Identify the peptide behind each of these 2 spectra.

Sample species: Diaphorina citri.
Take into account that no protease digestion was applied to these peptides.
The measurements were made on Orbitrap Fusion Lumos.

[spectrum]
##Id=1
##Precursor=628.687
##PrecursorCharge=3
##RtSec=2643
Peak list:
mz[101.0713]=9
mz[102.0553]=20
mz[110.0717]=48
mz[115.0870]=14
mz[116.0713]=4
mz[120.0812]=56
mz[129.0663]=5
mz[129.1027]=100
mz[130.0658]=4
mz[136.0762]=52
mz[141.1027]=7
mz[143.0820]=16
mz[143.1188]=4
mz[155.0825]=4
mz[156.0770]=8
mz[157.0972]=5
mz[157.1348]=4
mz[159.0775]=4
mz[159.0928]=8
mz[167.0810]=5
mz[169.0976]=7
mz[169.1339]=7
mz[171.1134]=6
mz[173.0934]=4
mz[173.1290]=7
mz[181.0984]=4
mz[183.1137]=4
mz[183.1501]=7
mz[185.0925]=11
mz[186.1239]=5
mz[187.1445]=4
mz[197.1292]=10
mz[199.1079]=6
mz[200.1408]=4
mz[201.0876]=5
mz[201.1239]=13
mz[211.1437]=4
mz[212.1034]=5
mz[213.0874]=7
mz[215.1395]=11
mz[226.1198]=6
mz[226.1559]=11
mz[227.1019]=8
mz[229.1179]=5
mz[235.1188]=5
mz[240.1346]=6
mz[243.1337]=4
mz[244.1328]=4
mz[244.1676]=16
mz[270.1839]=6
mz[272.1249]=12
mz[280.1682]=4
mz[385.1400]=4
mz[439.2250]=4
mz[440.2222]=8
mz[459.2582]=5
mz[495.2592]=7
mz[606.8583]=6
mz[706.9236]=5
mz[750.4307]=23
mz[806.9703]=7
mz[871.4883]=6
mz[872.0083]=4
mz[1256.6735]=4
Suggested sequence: AAEISSILEERILGSAPK
Chance of being right: 0.90
Modified residues: none
Measured neutral mass: 1883.039 Da
Marked peaks: 244.1676 [y2]; 459.2582 [y5]; 606.8583 [y11(2+)]; 750.4307 [y14(2+)]; 806.9703 [y15(2+)]; 871.4883 [y16(2+)]; 143.0820 [b2]; 272.1249 [b3]; 129.1027 [y1-H2O]; 226.1559 [y2-H2O]; 115.0870 [a2]; 244.1328 [a3]; 102.0553 [imm E]

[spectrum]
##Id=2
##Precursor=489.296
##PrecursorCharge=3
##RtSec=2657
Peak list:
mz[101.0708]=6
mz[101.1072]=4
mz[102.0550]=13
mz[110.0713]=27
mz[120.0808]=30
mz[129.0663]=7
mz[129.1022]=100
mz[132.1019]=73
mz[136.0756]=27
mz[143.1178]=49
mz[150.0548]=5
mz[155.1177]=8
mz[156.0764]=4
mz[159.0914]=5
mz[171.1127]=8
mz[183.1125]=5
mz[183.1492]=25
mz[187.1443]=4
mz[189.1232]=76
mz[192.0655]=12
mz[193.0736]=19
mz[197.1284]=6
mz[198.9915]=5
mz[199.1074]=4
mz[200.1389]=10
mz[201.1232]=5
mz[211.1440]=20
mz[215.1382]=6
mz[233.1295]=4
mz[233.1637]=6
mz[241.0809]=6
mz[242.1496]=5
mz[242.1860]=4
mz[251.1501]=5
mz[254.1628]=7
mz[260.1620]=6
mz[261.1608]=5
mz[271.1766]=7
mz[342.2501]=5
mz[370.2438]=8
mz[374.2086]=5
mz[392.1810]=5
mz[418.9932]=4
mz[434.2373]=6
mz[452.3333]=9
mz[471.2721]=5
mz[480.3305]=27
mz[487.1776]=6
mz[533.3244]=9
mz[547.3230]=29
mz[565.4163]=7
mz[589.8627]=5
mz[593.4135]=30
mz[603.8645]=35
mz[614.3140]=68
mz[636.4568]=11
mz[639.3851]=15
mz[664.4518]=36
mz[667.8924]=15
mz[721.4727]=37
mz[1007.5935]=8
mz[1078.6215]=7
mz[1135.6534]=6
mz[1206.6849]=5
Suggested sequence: KAAVEDPRIILAGL
Chance of being right: 0.99
Modified residues: none
Measured neutral mass: 1464.866 Da
Marked peaks: 132.1019 [y1]; 189.1232 [y2]; 260.1620 [y3]; 200.1389 [b2]; 271.1766 [b3]; 370.2438 [b4]; 614.3140 [b6]; 434.2373 [b8(2+)]; 547.3230 [b10(2+)]; 603.8645 [b11(2+)]; 639.3851 [b12(2+)]; 667.8924 [b13(2+)]; 171.1127 [y2-H2O]; 242.1496 [y3-H2O]; 1078.6215 [y10-H2O]; 183.1125 [b2-NH3]; 101.1072 [a1]; 342.2501 [a4]; 480.3305 [internal PRII]; 593.4135 [internal PRIIL]; 664.4518 [internal PRIILA]; 102.0550 [imm E]